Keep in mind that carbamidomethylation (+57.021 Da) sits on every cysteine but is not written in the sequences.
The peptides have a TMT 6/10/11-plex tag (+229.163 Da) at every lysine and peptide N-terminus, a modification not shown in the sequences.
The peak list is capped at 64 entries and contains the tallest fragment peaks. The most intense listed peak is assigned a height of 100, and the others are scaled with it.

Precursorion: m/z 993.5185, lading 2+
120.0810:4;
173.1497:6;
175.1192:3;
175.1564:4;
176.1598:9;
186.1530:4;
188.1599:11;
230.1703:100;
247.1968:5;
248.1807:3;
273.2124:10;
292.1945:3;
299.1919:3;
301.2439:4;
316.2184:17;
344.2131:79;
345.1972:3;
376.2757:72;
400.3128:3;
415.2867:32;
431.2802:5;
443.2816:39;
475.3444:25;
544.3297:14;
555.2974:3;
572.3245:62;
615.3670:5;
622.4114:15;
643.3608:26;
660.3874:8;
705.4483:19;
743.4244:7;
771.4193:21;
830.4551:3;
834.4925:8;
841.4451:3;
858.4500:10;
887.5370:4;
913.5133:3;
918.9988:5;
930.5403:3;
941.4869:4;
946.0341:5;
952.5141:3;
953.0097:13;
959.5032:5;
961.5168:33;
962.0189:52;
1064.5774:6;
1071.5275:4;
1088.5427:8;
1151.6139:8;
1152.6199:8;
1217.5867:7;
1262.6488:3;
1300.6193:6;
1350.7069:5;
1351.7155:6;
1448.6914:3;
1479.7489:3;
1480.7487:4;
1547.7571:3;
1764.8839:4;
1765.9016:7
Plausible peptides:
  NVEAQSTEEM(+15.99)FVK (prob. 0.99)
Modified residues: oxidation on M10; Matched intensity: 83%; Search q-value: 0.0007; Species: Mus musculus; Measured neutral mass: 1985.022 Da; Residues the ladder does not order: none
What each peak is:
120.0810:4 [immonium F];
173.1497:6 [unknown];
175.1192:3 [unknown];
175.1564:4 [unknown];
176.1598:9 [unknown];
186.1530:4 [unknown];
188.1599:11 [unknown];
230.1703:100 [cleaved tag];
247.1968:5 [unknown];
248.1807:3 [unknown];
273.2124:10 [unknown];
292.1945:3 [unknown];
299.1919:3 [unknown];
301.2439:4 [unknown];
316.2184:17 [a1];
344.2131:79 [b1];
345.1972:3 [unknown];
376.2757:72 [y1];
400.3128:3 [unknown];
415.2867:32 [a2];
431.2802:5 [unknown];
443.2816:39 [b2];
475.3444:25 [y2];
544.3297:14 [a3];
555.2974:3 [b3-NH3];
572.3245:62 [b3];
615.3670:5 [a4];
622.4114:15 [y3];
643.3608:26 [b4];
660.3874:8 [unknown];
705.4483:19 [y4-CH4SO];
743.4244:7 [a5];
771.4193:21 [b5];
830.4551:3 [a6];
834.4925:8 [y5-CH4SO];
841.4451:3 [unknown];
858.4500:10 [b6];
887.5370:4 [unknown];
913.5133:3 [unknown];
918.9988:5 [unknown];
930.5403:3 [unknown];
941.4869:4 [b7-H2O];
946.0341:5 [unknown];
952.5141:3 [unknown];
953.0097:13 [unknown];
959.5032:5 [b7];
961.5168:33 [precursor-CH4SO(2+)];
962.0189:52 [precursor-CH4SO(2+) M+1];
1064.5774:6 [y7-CH4SO];
1071.5275:4 [unknown];
1088.5427:8 [b8];
1151.6139:8 [y8-CH4SO];
1152.6199:8 [y8-CH4SO M+1];
1217.5867:7 [b9];
1262.6488:3 [unknown];
1300.6193:6 [b10-CH4SO];
1350.7069:5 [y10-CH4SO];
1351.7155:6 [y10-CH4SO M+1];
1448.6914:3 [unknown];
1479.7489:3 [y11-CH4SO];
1480.7487:4 [y11-CH4SO M+1];
1547.7571:3 [unknown];
1764.8839:4 [unknown];
1765.9016:7 [unknown]

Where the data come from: Species sampled: Mus musculus. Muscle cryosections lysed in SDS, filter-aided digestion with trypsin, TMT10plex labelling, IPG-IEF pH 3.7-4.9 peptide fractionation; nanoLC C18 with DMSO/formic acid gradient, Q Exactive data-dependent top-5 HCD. Sample details: strain: C57BL/6 background; material: tibialis anterior muscle; health: mixed: healthy and Duchenne muscular dystrophy models; time: 80 weeks of age; multiplexed genotypes: wild type, mdx, mdx52 (3 mice each); fraction: IEF fraction 35. The protease here was trypsin. The instrument in this experiment was Q Exactive; ions were fragmented by HCD.